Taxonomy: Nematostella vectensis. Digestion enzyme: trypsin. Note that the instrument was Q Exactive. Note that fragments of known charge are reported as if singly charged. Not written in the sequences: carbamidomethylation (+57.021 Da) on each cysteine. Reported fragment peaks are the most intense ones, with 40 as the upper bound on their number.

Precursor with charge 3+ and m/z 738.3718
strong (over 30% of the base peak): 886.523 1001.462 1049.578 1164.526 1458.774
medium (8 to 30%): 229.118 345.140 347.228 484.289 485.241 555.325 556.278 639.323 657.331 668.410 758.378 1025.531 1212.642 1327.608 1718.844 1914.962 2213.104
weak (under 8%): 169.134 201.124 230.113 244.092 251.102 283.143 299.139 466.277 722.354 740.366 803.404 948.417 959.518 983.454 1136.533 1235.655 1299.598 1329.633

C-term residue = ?
Lysine, written K.

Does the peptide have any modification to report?
Nope.

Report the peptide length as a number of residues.
19 residues.

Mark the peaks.
int. TV = 201.124, int. TQ = 230.113, int. QD = 244.092, int. TQD = 345.140, y3 = 347.228, y4-H2O = 466.277, y4 = 484.289, b4 = 485.241, y5 = 555.325, b5 = 556.278, b6-H2O = 639.323, b6 = 657.331, y6 = 668.410, b7-H2O = 740.366, b7 = 758.378, y8 = 886.523, b9-H2O = 983.454, b9 = 1001.462, y9 = 1049.578, a10 = 1136.533, b10 = 1164.526, y10 = 1212.642, parent = 2213.104

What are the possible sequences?
DRNVATTQDYYFALAHTVK
Confidence in the match: very high
Alternatives: none